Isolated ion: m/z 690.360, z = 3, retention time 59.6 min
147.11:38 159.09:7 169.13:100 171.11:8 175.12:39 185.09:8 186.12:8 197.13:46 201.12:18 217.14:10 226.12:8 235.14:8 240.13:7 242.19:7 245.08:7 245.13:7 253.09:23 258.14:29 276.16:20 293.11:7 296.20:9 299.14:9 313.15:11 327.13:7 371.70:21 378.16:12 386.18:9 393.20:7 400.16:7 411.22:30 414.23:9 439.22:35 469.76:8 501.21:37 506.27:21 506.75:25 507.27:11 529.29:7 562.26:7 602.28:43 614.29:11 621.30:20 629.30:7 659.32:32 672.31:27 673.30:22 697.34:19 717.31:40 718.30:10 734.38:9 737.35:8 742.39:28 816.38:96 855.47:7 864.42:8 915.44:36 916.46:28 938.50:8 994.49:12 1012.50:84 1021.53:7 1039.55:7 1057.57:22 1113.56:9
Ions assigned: {"y1": 147.11, "y2": 276.16, "y3": 439.22, "y4": 602.28, "y5": 717.31, "y6": 816.38, "y7": 915.44, "y8": 1012.50, "y8^2+": 506.75, "y9": 1113.56, "b2": 242.19, "b6": 742.39, "b6^2+": 371.70, "b7": 855.47, "b9": 1057.57, "b9^2+": 529.29, "b13^2+": 734.38, "y2-H2O": 258.14, "y8-H2O": 994.49, "b8-H2O": 938.50, "b8-H2O^2+": 469.76, "b9-H2O": 1039.55, "int. PV-CO": 169.13, "int. PV": 197.13, "int. HD": 253.09, "int. YE": 293.11, "int. PVV": 296.20, "int. YY-CO": 299.14, "int. YY": 327.13, "int. VDY": 378.16, "int. TFH": 386.18, "int. FHD": 400.16, "int. PVVD": 411.22, "int. TFHD": 501.21, "int. PVVDYY": 737.35}
Matches:
* LKTFHDITTPVVDYYEK - 99%
Cleavages seen: 12 of 16 | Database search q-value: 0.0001 | From protein: adenylate kinase (DPMN_152544, A0A9D4FHM8) | Residues: 165-181 | Taxon: Dreissena polymorpha

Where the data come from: The sample was obtained from Dreissena polymorpha. Digestion was done with trypsin. The experiment used Q Exactive HF as its mass spectrometer.